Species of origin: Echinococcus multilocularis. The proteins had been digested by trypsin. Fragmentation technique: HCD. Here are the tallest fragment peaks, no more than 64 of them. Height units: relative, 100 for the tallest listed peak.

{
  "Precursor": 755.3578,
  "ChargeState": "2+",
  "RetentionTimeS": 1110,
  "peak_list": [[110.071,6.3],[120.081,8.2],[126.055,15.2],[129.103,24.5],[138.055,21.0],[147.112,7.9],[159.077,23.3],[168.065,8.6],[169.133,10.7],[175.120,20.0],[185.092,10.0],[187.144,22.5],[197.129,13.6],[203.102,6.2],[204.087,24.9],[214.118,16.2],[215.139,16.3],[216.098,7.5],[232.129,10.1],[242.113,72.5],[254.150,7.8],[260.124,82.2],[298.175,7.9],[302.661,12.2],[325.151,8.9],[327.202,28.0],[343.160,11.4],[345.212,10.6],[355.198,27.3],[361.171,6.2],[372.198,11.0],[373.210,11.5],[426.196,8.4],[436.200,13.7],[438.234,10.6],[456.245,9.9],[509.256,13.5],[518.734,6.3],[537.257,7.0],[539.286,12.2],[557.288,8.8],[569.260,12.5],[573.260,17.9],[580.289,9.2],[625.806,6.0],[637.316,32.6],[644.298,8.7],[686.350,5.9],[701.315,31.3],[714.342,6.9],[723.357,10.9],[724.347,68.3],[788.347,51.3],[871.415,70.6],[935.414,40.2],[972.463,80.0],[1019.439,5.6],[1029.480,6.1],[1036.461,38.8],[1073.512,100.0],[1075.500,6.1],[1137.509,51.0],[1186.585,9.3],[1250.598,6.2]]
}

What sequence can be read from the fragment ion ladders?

The precursor at m/z 755.3578, charge 2+, has a neutral mass of 1508.701 Da.

y-ion series, C-terminus onward, starting at 19.018 (water plus a proton):
y1 175.120: +156.102 = R
y3 436.200: +261.080 = possibly C(+57.02) + T, or M(+15.99) + N
y4 573.260: +137.060 = H
y5 644.298: +71.038 = A
y6 701.315: +57.017 = G
y7 788.347: +87.032 = S
y8 935.414: +147.067 = F
y9 1036.461: +101.047 = T
y10 1137.509: +101.048 = T
y11 1250.598: +113.089 = L/I
What is left from the last y ion to MH+: 259.11 = possibly C(+57.02) + V, or M + Q

Starting from a proton (1.007), the b series reads from the N-terminus:
b2 159.077: +158.070 = possibly A + S, or G + T
b3 260.124: +101.047 = T
b4 373.210: +113.086 = L/I

Combined: (158.070 Da)TLTTFSGAH(261.080 Da)R. These steps give only the mass of each gap. L = Leu or Ile.

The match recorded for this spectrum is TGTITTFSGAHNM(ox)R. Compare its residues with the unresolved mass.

- TG: calculated 158.069, observed 158.070
- NM(ox): calculated 261.078, observed 261.080
Peptide mass: 1508.704 Da (calculated).

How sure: 0.99
Fragment matches:
| m/z | ion |
|---|---|
| 110.071 | imm. H |
| 120.081 | imm. F |
| 159.077 | b2 |
| 175.120 | y1 |
| 185.092 | TT-H2O internal |
| 187.144 | TI-CO internal |
| 197.129 | TI-H2O internal |
| 203.102 | TT internal |
| 215.139 | TI internal |
| 216.098 | SGA internal |
| 232.129 | a3 |
| 242.113 | b3-H2O |
| 260.124 | b3 |
| 345.212 | a4 |
| 355.198 | b4-H2O |
| 372.198 | y3-CH4SO |
| 373.210 | b4 |
| 436.200 | y3 |
| 456.245 | b5-H2O |
| 509.256 | y4-CH4SO |
| 518.734 | y9++ |
| 537.257 | y10-CH4SO++ |
| 557.288 | b6-H2O |
| 569.260 | y10++ |
| 573.260 | y4 |
| 625.806 | y11++ |
| 637.316 | y6-CH4SO |
| 644.298 | y5 |
| 701.315 | y6 |
| 723.357 | p-CH4SO++ |
| 724.347 | y7-CH4SO |
| 788.347 | y7 |
| 871.415 | y8-CH4SO |
| 935.414 | y8 |
| 972.463 | y9-CH4SO |
| 1019.439 | y9-NH3 |
| 1036.461 | y9 |
| 1073.512 | y10-CH4SO |
| 1137.509 | y10 |
| 1250.598 | y11 |